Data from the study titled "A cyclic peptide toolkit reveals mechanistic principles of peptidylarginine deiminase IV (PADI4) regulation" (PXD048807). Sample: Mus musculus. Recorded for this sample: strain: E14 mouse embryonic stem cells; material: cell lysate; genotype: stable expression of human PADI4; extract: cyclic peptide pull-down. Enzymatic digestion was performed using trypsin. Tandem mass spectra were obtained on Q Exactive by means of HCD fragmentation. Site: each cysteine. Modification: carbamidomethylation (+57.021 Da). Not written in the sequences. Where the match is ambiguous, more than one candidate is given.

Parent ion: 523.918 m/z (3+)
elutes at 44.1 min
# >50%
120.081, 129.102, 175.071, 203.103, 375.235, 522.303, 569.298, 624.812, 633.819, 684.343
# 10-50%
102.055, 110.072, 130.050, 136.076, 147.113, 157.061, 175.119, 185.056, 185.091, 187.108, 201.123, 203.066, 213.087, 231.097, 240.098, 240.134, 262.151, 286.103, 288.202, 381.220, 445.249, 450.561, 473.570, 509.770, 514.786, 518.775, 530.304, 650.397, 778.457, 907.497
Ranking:
#1 DSTETEEQKFLSR (confidence 99%)
Modified residues: none
Formula: C65H104N18O27
Monoisotopic mass: 1568.7318 Da
From protein: Protein PRRC2C (Prrc2c, Q3TLH4)
Species: Mus musculus
Neutral mass: 1568.732 Da
Order not shown by the fragments: D1-S2
Ions assigned: 102.055 (E immonium), 120.081 (F immonium), 175.071 (a2), 175.119 (y1), 185.056 (b2-H2O), 201.123 (internal-LS), 203.066 (b2), 203.103 (internal-TE-CO), 213.087 (internal-TE-H2O), 231.097 (internal-TE), 262.151 (y2), 286.103 (b3-H2O), 375.235 (y3), 381.220 (y6-NH3²⁺), 445.249 (y7-H2O²⁺), 509.770 (y8-H2O²⁺), 518.775 (y8²⁺), 522.303 (y4), 569.298 (y9²⁺), 624.812 (y10-H2O²⁺), 633.819 (y10²⁺), 650.397 (y5), 684.343 (y11²⁺), 778.457 (y6), 907.497 (y7)